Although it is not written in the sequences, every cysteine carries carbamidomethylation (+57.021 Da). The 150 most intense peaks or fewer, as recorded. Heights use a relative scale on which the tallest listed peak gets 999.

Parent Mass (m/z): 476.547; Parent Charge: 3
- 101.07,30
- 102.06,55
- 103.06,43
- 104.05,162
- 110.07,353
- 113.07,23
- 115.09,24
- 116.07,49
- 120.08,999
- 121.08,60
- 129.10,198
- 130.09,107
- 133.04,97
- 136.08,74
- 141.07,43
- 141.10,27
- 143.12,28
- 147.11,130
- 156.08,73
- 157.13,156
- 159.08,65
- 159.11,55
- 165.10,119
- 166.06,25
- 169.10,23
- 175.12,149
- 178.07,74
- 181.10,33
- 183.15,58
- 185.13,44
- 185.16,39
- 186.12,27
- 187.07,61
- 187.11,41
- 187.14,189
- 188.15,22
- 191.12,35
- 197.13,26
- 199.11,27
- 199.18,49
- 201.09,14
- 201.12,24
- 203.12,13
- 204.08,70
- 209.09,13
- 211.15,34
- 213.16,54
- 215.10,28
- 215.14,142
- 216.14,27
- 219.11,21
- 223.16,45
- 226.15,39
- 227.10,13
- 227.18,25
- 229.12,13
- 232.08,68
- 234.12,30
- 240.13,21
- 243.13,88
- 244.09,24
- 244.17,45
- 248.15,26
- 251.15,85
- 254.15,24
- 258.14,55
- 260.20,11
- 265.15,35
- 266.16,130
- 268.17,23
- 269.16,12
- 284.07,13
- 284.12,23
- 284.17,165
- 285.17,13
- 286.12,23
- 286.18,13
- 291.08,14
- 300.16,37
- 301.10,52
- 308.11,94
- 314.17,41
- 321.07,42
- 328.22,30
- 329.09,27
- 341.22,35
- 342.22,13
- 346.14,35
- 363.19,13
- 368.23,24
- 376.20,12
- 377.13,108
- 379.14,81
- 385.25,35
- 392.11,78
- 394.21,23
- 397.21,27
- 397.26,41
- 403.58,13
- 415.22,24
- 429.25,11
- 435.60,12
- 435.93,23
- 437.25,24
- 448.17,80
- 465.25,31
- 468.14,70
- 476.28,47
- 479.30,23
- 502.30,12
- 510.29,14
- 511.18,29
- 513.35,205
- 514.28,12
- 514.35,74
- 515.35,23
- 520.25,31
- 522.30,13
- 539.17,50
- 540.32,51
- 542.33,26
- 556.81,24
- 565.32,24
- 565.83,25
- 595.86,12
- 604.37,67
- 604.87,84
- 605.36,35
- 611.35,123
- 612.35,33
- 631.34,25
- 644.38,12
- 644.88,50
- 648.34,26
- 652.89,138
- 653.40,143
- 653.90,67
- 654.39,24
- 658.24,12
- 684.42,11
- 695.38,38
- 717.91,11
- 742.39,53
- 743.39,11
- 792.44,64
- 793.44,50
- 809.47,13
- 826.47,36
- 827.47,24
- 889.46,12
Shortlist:
1. FCCAFMAE(+14.02)LHK, 90%
Modifications: methylation on E8
Molecular formula: C63H94N16O16S3
Monoisotopic mass: 1426.6196 Da
Intensity explained: 39%
Cleavages seen: 9 of 10
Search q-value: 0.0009
Protein: NADP-specific glutamate dehydrogenase (gdh, P00369)
Location: 132-142
Species: Neurospora crassa
Fragment annotation:
- M immonium, 104.05
- H immonium, 110.07
- F immonium, 120.08
- F immonium M+1, 121.08
- y1-H2O, 129.10
- y1-NH3, 130.09
- C(cam) immonium, 133.04
- y1, 147.11
- y2-H2O, 266.16
- y2, 284.17
- y2 M+1, 285.17
- b2, 308.11
- internal MAE(+14.02), 346.14
- y6-NH3²⁺, 363.19
- internal E(+14.02)LH-H2O, 376.20
- internal CAF, 379.14
- internal CCA, 392.11
- internal E(+14.02)LH, 394.21
- y3, 397.26
- internal AE(+14.02)LH, 465.25
- b3, 468.14
- a4, 511.18
- y4-H2O, 522.30
- b4, 539.17
- y4, 540.32
- y5, 611.35
- y5 M+1, 612.35
- y6, 742.39
- y6 M+1, 743.39
- y7, 889.46

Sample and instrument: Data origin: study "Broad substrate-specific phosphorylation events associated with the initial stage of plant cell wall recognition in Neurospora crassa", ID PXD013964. Sample: Neurospora crassa. Conditions of this sample: strain: FGSC 2489; genotype: wild type; medium: Vogel's salts, pre-grown on 2% sucrose; treatment: D-galacturonic acid + L-rhamnose; dose: 1 mM each; time: 2 minute. The sample was digested using trypsin. Analysis was carried out on Q Exactive.